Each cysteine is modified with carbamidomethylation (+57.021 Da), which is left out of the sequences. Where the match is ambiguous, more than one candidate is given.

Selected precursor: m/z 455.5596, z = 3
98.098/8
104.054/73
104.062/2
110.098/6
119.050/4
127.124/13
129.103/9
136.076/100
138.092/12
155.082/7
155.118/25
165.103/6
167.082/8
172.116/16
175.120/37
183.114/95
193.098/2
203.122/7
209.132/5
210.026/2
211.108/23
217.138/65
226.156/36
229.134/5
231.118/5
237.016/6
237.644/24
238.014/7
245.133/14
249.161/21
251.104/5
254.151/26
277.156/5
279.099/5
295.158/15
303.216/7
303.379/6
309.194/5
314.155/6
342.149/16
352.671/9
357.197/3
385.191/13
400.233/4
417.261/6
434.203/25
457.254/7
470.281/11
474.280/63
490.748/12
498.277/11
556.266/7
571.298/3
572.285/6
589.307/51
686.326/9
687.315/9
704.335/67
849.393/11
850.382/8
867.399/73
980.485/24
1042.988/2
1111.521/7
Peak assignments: 175.12: y1, 303.22: y2, 417.26: y3, 209.13: y3^2, 474.28: y4, 237.64: y4^2, 589.31: y5, 295.16: y5^2, 704.34: y6, 352.67: y6^2, 867.40: y7, 434.20: y7^2, 980.49: y8, 490.75: y8^2, 1111.52: y9, 556.27: y9^2, 155.08: b2, 254.15: b3, 385.19: b4, 498.28: b5, 400.23: y3-17, 457.25: y4-17, 229.13: y4-17^2, 571.30: y5-18, 572.29: y5-17, 686.33: y6-18, 687.32: y6-17, 849.39: y7-18, 226.16: a3, 357.20: a4, 470.28: a5, 155.12: int. T(-h2o)V-28, 165.10: int. T(-h2o)V-18, 183.11: int. T(-h2o)V, 203.12: int. VM-28, 217.14: int. ML-28, 231.12: int. VM, 245.13: int. ML, 249.16: int. LY-28, 251.10: int. YD-28, 277.16: int. LY, 279.10: int. YD, 314.16: int. T(-h2o)VM, 104.05: M immonium, 136.08: Y immonium
Proposed peptide: AT(-h2o)VMLYDDGNKR - 85% or anything else - 15%
Formula: C58H93N17O19S
Theoretical neutral mass: 1363.6554 Da
Precursor mass error: +1.1 ppm
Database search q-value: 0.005
Taxon: Homo sapiens
Neutral mass: 1363.657 Da

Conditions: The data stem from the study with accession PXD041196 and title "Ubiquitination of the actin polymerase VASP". Taxon: Homo sapiens. The study maps ubiquitination sites on the actin polymerase VASP. Myc-tagged human VASP was expressed in HEK293 cells treated with the proteasome inhibitor MG-132, immunoprecipitated, gel-purified and digested with ArgC or trypsin to identify ubiquitinated lysines. Recorded for this sample: strain: HEK293; material: immunoprecipitated Myc-VASP gel band; genotype: overexpression of Myc-tagged human VASP; treatment: MG-132; dose: 10 µM; time: 1 h; extract: Myc immunoprecipitation. The peptides result from digestion with trypsin. Instrument: Q Exactive HF; fragmentation: HCD.